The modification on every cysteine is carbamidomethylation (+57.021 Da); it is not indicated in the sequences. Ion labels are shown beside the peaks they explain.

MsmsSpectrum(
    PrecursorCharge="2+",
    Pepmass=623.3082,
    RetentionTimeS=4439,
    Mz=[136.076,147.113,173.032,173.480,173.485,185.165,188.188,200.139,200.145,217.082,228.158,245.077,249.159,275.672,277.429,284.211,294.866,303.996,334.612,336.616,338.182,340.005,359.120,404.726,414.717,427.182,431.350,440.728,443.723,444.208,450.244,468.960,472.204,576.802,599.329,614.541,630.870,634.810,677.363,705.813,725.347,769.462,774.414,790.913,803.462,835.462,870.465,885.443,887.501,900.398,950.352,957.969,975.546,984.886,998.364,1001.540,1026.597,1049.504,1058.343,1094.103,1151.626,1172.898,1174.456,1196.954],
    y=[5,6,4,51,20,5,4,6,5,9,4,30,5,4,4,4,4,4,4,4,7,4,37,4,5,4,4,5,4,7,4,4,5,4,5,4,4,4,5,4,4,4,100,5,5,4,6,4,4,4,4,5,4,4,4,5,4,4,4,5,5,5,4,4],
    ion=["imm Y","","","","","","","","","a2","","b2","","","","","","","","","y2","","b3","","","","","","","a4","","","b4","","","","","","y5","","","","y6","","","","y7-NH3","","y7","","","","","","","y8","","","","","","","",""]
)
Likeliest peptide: DENIPLPEYR
Conf.: near certain, 99%
Mods: none | Calculated monoisotopic mass: 1244.6037 Da | Mass error: -1.5 ppm | Intensity explained: 43% | Bond coverage: 5 of 9 | From protein: 30S ribosomal protein 3, chloroplastic (CHLRE_02g083950v5, A8I8A3) | Location: 195-204 | Protein's organism: Chlamydomonas reinhardtii | Measured neutral mass: 1244.602 Da | Residues whose order the peaks leave open: D1-E2, L6-E8, Y9-R10

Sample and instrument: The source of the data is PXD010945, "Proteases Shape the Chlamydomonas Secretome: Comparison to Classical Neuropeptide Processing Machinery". The biological source of the sample is Chlamydomonas reinhardtii. Soluble mating secretome separated by SDS-PAGE, gel slices in-gel digested with trypsin; nanoUPLC C18 reversed-phase, 3-35% acetonitrile gradient, Orbitrap Fusion DDA; Mascot search. Digestion of the proteins employed trypsin. Instrument used: Orbitrap Fusion. Fragmentation used: HCD.